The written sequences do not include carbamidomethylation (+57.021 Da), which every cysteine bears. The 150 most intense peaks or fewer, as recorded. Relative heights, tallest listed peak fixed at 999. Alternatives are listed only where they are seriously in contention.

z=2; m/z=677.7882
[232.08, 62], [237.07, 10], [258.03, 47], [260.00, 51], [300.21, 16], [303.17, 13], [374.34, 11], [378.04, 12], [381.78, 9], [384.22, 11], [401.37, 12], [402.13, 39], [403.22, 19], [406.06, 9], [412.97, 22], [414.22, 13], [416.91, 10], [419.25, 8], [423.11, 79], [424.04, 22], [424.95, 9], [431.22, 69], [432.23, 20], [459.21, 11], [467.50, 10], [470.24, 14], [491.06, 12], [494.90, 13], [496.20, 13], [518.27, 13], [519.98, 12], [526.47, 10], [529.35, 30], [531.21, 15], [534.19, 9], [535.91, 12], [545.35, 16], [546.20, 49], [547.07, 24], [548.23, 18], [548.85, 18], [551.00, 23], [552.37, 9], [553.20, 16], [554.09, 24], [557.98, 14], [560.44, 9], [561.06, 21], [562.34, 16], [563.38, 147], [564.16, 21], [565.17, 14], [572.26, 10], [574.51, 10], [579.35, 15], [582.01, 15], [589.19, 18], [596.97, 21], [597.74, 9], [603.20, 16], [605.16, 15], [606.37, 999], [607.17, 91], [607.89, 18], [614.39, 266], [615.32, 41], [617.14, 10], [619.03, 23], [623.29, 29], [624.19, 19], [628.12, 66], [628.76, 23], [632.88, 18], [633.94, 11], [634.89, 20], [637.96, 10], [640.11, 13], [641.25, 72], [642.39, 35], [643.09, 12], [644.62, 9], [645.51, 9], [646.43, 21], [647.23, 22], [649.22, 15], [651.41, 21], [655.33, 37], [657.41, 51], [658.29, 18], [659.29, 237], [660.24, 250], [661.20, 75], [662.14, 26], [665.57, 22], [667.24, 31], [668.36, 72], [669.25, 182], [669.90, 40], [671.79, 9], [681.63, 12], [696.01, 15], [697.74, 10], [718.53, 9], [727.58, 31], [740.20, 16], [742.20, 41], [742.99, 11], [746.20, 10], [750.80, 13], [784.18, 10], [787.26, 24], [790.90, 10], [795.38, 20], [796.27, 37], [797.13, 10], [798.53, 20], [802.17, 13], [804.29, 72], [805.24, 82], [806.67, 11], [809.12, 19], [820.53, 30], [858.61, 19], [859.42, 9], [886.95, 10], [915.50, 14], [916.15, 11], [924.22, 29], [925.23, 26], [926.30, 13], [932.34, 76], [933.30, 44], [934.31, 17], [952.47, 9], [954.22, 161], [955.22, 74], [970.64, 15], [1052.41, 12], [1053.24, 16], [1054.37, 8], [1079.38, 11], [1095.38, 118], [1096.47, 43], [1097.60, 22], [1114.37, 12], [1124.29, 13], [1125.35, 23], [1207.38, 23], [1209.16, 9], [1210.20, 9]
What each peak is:
a2	232.08
b2	260.00
b3	423.11
b3 13C	424.04
y3	431.22
y3 13C	432.23
y4	546.20
y6-NH3	787.26
y6	804.29
b7	924.22
y7	932.34
y7 13C	933.30
y8	1095.38
y8 13C	1096.47
Likeliest peptide: CVYQEEDQQR (confidence 0.99)
Modified residues: only the fixed ones | Chemical formula: C54H83N17O22S | Calculated mass: 1353.5619 Da | Share of listed intensity explained: 14% | Cleavages seen: 5 of 9 | Order not shown by the fragments: C1-V2, Q8-R10

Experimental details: The digest was prepared with trypsin. Fragmented by CID. Fragment masses are of low resolution, good to about 0.5 m/z.